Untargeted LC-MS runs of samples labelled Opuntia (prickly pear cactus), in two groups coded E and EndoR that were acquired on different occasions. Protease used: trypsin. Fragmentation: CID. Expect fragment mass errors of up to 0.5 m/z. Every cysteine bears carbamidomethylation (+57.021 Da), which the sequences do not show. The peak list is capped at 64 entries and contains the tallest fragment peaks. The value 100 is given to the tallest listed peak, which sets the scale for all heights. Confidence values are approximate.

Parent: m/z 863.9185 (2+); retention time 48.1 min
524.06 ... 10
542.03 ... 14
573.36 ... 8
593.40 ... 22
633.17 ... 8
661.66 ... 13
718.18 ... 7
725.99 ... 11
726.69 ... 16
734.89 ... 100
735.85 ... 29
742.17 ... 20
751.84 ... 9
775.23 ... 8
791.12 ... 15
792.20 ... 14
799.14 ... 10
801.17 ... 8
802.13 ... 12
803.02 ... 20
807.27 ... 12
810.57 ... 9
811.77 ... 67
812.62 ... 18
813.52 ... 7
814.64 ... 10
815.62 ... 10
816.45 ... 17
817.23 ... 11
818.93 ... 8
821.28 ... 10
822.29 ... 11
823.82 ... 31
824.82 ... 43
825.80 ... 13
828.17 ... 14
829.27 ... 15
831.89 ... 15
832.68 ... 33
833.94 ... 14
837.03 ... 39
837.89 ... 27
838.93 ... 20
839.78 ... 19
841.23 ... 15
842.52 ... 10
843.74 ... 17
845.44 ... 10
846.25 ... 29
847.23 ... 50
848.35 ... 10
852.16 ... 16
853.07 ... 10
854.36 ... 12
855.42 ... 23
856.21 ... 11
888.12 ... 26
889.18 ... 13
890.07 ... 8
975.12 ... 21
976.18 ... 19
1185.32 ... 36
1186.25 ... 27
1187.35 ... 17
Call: EEPDAPLSPAM[Oxidation]DAVIR (good, 90%)
Modified residues: oxidation on M11
Monoisotopic mass: 1725.8244 Da
Mass error: -1.1 ppm
Explained intensity: 22%
Cleavages seen: 5 of 15
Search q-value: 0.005
Stretches of unproven order: P3-A5, P6-L7, A10-R16
Peak labels:
mz,ion
524.06,b5-18
542.03,b5
734.89,y14^2
791.12,y7
888.12,y8
889.18,y8 iso1
975.12,y9
1185.32,y11
1186.25,y11 iso1